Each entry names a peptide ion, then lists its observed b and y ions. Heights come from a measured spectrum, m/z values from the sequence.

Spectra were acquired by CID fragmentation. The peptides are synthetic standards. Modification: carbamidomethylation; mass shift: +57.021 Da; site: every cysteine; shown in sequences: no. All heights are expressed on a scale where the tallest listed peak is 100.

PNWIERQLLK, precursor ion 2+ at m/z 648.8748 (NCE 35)
212.103	11	b2
260.197	11	y2
329.224	2	y5(2+)
373.281	6	y3
393.745	1	y6(2+)
398.182	25	b3
450.287	1	y7(2+)
462.738	27	b7(2+)
501.340	5	y4
511.266	16	b4
519.280	45	b8(2+)
543.327	29	y8(2+)
575.822	27	b9(2+)
600.348	41	y9(2+)
640.309	100	b5
657.441	26	y5
786.483	31	y6
796.410	16	b6
899.567	27	y7
924.469	17	b7
1037.553	51	b8
1085.647	20	y8
1150.637	60	b9
1199.690	3	y9

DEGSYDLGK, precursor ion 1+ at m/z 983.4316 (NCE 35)
302.098	1	b3
317.218	15	y3
389.130	5	b4
432.245	18	y4
552.194	6	b5
595.309	12	y5
667.221	20	b6
682.341	9	y6
739.362	62	y7
780.305	30	b7
837.326	16	b8
868.405	100	y8

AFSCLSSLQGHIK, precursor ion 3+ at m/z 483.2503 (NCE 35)
147.113	1	y1
199.132	1	y3(2+)
219.113	14	b2
227.642	1	y4(2+)
260.197	1	y2
291.672	1	y5(2+)
306.145	1	b3
391.730	1	y7(2+)
397.256	1	y3
435.246	3	y8(2+)
454.277	4	y4
466.175	2	b4
491.788	2	y9(2+)
571.803	7	y10(2+)
579.260	1	b5
582.336	3	y5
594.777	1	b11(2+)
615.319	100	y11(2+)
666.292	1	b6
688.853	9	y12(2+)
695.420	1	y6
753.324	1	b7
782.452	1	y7
866.408	1	b8
869.484	1	y8
982.568	1	y9

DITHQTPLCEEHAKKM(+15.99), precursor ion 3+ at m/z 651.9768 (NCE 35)
229.118	4	b2
234.116	1	b4(2+)
247.144	1	y4(2+)
294.148	11	y2
298.145	1	b5(2+)
315.673	10	y5(2+)
330.166	4	b3
380.195	7	y6(2+)
422.243	9	y3
444.716	5	y7(2+)
453.738	2	b8(2+)
467.225	13	b4
493.280	17	y4
524.731	14	y8(2+)
533.753	3	b9(2+)
581.273	7	y9(2+)
595.283	29	b5
598.274	11	b10(2+)
629.800	25	y10(2+)
630.339	100	y5
662.796	6	b11(2+)
680.323	66	y11(2+)
696.331	22	b6
731.325	21	b12(2+)
744.353	40	y12(2+)
759.382	7	y6
766.844	9	b13(2+)
793.384	2	b7
812.882	52	y13(2+)
830.891	33	b14(2+)
863.406	44	y14(2+)
888.424	9	y7
894.939	51	b15(2+)
906.468	9	b8
1048.455	5	y8
1066.499	6	b9
1161.539	1	y9
1195.541	7	b10
1258.592	3	y10
1324.584	7	b11
1359.640	1	y11
1461.643	1	b12
1487.698	1	y12
1532.680	1	b13